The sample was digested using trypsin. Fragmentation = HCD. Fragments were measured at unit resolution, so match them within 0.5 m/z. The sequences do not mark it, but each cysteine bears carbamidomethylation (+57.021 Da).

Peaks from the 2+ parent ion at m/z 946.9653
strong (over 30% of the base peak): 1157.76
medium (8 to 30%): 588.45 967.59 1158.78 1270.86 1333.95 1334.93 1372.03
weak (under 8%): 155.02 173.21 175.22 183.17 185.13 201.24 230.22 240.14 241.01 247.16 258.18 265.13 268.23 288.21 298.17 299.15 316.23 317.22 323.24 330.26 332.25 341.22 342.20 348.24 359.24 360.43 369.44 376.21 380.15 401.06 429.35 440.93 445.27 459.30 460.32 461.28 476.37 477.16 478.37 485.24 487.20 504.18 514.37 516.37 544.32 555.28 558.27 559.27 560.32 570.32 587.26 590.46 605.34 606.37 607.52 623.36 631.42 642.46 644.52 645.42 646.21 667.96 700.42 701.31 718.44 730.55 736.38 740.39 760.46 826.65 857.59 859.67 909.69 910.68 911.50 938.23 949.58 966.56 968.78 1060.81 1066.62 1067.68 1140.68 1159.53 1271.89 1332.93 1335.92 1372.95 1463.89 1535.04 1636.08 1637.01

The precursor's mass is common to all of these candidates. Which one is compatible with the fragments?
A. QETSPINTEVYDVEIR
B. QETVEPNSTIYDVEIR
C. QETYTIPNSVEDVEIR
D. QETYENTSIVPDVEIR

QETYTIPNSVEDVEIR, choice C.

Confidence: 99%
Matched peaks: 1157.76 y10 | 1158.78 y10 M+1 | 1372.03 y12 | 1270.86 y11 | 605.34 b5-H2O | 258.18 b2 | 718.44 b6-H2O | 1535.04 y13 | 359.24 b3 | 1140.68 y10-NH3 | 175.22 y1 | 341.22 b3-H2O | 230.22 a2 | 760.46 y6 | 288.21 y2 | 736.38 b6 | 516.37 y4 | 623.36 b5 | 240.14 b2-H2O | 1636.08 y14 | 1271.89 y11 M+1 | 859.67 y7 | 631.42 y5 | 1372.95 y12 M+1 | 360.43 b3 M+1 | 1637.01 y14 M+1